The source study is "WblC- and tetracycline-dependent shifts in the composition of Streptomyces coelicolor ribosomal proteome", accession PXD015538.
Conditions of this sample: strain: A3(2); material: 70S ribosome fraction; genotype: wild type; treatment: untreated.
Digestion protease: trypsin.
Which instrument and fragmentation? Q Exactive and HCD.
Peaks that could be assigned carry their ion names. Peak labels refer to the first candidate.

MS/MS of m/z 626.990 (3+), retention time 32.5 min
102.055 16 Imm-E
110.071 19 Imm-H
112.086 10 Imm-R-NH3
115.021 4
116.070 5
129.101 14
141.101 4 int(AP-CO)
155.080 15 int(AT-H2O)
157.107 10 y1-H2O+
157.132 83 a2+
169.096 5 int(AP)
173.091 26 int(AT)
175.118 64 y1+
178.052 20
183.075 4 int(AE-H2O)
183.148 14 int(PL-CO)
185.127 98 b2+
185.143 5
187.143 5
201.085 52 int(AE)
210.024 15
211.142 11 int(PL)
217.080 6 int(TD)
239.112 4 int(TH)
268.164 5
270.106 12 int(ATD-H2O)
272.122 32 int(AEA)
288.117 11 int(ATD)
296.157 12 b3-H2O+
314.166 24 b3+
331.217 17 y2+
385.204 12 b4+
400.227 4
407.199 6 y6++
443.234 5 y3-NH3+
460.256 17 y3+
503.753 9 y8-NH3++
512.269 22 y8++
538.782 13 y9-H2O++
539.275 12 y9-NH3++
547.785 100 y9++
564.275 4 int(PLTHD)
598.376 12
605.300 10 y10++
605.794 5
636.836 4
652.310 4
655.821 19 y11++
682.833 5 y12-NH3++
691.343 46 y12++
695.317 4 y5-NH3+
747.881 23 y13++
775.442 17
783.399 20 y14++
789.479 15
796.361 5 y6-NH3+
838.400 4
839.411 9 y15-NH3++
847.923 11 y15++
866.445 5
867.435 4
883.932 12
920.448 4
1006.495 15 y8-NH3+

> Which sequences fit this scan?
LAEALATDAPLTHDERR (0.99)

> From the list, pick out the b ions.
b2, b3 and b4.

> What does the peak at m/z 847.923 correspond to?
It is y15++ at m/z 847.923: the last 15 residues (EALATDAPLTHDERR), charge 2+.

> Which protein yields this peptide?
DUF5926 domain-containing protein (SCO3974, Q93J33), residues 292 to 308.

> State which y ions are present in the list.
y1, y2, y3, y6, y8, y9, y10, y11, y12, y13, y14 and y15.